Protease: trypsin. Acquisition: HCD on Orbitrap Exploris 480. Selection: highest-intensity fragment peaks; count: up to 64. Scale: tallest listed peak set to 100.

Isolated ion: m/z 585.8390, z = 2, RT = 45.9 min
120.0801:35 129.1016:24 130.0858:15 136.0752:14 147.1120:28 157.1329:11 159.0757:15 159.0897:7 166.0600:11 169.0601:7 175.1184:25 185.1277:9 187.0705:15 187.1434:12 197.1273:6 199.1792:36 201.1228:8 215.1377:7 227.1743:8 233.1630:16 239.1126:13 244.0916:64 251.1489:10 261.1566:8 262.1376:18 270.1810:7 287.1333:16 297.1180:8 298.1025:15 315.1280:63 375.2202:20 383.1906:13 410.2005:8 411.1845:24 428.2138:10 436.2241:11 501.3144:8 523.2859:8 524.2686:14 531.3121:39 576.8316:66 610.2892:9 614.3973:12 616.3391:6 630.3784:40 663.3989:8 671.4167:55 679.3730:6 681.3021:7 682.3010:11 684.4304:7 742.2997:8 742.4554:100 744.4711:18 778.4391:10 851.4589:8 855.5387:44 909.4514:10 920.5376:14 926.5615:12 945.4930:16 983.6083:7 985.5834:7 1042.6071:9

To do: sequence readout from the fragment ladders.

The 2+ precursor ion, m/z 585.8390, has neutral mass 1169.663 Da.

y ions in order from the C-terminus, measured from water plus a proton (19.018):
y1 147.1120: +128.0942 = K
y2 262.1376: +115.0256 = D
y3 375.2202: +113.0826 = L/I
y? 531.3121: +156.0919 = a mass that would fit R, or G + V
y? 630.3784: +99.0663 = V
y? 985.5834: +355.2050 = an unread stretch
y? 1042.6071: +57.0237 = G
From the final y ion to the whole peptide (MH+): 128.06 = Q

The b series is read from the N-terminus and starts from a proton (1.007):
b? 315.1280: +314.1207 = a mass that would fit Q + W
b? 428.2138: +113.0858 = L/I

Given the precursor mass, the b ion at 315.1280 and the y ion at 985.5834 break bonds that are 129.03 apart: E
Given the precursor mass, the b ion at 428.2138 and the y ion at 630.3784 break bonds that are 113.09 apart: L/I

Putting the steps together: QGELLV<156.0919>LDK. This is not a full sequence. L stands for leucine or isoleucine, which have the same mass.

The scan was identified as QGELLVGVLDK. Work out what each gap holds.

The gap of 156.0919 is GV, calculated 156.090.
Total: 1169.666 Da calculated, 1169.663 Da from the precursor.

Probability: 99%
Identified fragments: [(147.11, "y1"), (262.14, "y2"), (375.22, "y3"), (531.31, "y5"), (630.38, "y6"), (985.58, "y9"), (1042.61, "y10"), (315.13, "b3"), (428.21, "b4"), (129.10, "y1-18"), (130.09, "y1-17"), (169.06, "b2-17"), (297.12, "b3-18"), (298.10, "b3-17"), (410.20, "b4-18"), (411.18, "b4-17"), (523.29, "b5-18"), (524.27, "b5-17"), (679.37, "b7-18"), (778.44, "b8-18"), (287.13, "a3"), (576.83, "p-18^2"), (270.18, "int. LVG")]